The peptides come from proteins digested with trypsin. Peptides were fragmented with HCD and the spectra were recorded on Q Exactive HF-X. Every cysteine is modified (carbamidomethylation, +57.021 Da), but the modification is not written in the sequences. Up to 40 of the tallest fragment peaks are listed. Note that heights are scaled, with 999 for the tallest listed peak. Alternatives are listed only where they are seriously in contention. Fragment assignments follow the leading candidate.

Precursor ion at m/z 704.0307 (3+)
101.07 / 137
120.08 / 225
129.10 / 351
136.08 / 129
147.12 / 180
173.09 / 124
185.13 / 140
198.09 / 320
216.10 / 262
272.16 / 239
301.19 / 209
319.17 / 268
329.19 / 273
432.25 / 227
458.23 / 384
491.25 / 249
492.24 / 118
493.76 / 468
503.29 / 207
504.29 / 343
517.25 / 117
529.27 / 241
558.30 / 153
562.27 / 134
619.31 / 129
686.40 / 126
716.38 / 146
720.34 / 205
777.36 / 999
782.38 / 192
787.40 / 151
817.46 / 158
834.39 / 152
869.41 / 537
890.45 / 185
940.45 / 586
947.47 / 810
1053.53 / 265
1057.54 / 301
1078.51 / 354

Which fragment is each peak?
147.12 = y1 +K; 491.25 = y4 +SQE; 619.31 = y5 +Q; 782.38 = y6 +Y; 869.41 = y7 +S; 940.45 = y8 +A; 1053.53 = y9 +L; 301.19 = b3 +KTA; 787.40 = b8; 458.23 = b9²⁺ +Q; 493.76 = b10²⁺ +A; 1057.54 = b11 +A; 529.27 = b11²⁺; 129.10 = y1-H2O; 272.16 = int. LAS; 101.07 = immonium Q; 136.08 = immonium Y

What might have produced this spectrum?
KTAEQSAAQAALASYQSQEK, secure